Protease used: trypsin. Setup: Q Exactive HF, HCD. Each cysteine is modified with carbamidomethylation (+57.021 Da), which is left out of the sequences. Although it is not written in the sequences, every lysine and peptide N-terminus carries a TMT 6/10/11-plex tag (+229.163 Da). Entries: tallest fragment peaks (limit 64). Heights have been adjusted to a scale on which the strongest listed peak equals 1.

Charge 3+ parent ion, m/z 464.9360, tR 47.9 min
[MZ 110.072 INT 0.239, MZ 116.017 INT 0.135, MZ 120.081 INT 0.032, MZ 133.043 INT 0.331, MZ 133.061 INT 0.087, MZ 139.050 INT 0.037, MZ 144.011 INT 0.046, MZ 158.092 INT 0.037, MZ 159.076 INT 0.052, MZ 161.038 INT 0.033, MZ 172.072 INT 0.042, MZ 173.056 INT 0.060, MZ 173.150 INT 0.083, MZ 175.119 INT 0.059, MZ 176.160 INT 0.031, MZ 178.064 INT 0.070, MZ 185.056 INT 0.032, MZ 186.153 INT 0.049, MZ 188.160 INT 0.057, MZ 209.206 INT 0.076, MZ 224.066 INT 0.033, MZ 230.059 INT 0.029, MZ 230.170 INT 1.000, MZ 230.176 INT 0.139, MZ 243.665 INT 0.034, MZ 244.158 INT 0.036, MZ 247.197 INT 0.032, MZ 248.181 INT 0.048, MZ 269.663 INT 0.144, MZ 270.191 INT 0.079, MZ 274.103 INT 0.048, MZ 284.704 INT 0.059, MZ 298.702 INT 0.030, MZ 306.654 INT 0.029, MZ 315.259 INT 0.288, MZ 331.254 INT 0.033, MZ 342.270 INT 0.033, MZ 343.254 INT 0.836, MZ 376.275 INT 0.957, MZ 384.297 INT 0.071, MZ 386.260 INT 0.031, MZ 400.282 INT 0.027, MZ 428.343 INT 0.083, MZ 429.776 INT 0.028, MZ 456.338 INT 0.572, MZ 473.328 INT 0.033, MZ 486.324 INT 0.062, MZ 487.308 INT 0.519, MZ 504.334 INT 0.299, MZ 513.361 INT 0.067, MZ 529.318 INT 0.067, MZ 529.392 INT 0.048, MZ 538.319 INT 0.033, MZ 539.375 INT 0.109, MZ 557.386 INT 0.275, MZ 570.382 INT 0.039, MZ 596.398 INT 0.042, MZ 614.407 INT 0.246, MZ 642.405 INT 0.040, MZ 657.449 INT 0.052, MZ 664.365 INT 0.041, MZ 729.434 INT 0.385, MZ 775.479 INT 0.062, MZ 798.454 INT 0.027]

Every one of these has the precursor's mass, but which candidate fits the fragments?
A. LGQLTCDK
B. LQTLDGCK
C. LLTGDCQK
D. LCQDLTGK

Choice C (LLTGDCQK).

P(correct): 0.99
Assigned peaks: {"tag ion": 230.170, "y1": 376.275, "b1": 343.254, "b2": 456.338, "y2-NH3": 487.308, "b5": 729.434, "imm C(cam)": 133.043, "y2": 504.334, "a1": 315.259, "b3": 557.386, "b4": 614.407, "b3-H2O": 539.375, "a2": 428.343, "y2-H2O": 486.324, "internal GD": 173.056, "internal TG": 159.076, "a3": 529.392, "internal TGD": 274.103, "b4-H2O": 596.398, "y3": 664.365, "y2-NH3^2+": 244.158}